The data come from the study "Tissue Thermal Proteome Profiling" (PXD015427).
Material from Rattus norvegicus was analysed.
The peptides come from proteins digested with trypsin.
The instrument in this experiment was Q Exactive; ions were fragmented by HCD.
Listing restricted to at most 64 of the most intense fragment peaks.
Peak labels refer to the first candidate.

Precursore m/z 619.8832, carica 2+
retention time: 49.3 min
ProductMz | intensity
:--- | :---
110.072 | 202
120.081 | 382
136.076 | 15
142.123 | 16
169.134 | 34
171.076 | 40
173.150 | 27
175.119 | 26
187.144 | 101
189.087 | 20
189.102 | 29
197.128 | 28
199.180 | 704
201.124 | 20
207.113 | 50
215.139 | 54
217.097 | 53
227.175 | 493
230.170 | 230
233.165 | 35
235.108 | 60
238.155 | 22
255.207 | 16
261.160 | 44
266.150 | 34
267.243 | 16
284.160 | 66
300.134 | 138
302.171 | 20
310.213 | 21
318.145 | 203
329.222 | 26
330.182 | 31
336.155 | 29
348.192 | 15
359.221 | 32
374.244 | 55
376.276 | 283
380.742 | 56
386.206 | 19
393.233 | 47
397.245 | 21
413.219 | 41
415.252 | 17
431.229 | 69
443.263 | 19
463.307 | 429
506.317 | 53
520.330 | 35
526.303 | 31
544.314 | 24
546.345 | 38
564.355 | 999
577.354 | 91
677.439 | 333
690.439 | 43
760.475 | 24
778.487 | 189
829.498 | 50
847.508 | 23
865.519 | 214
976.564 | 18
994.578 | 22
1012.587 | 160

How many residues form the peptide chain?
Residue count: 9.

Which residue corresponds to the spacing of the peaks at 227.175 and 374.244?
The step is 147.069; phenylalanine (F) has residue mass 147.068 and matches it.

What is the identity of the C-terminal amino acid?
It is lysine (K).

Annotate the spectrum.
376.276 (y1 +K(tmt)) | 463.307 (y2 +S) | 564.355 (y3 +T) | 677.439 (y4 +I) | 778.487 (y5 +T) | 865.519 (y6 +S) | 1012.587 (y7 +F) | 227.175 (b2 +LI) | 374.244 (b3 +F) | 546.345 (y3-H2O) | 760.475 (y5-H2O) | 380.742 (y5-H2O++) | 847.508 (y6-H2O) | 994.578 (y7-H2O) | 443.263 (b4-H2O) | 544.314 (b5-H2O) | 199.180 (a2) | 171.076 (internal ST-H2O) | 187.144 (internal TI-CO) | 189.087 (internal ST) | 197.128 (internal TI-H2O) | 207.113 (internal FS-CO) | 215.139 (internal TI) | 217.097 (internal FS-H2O) | 233.165 (internal IF-CO) | 235.108 (internal FS) | 261.160 (internal IF) | 284.160 (internal STI-H2O) | 302.171 (internal STI) | 318.145 (internal FST-H2O) | 330.182 (internal IFS-H2O) | 336.155 (internal FST) | 348.192 (internal IFS) | 120.081 (imm(F)) | 230.170 (whole tag)

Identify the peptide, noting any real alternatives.
LIFSTITSK(tmt)
Reliability: very high, 99%

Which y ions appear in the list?
y1, y2, y3, y4, y5, y6 and y7.

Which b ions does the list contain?
b2 and b3.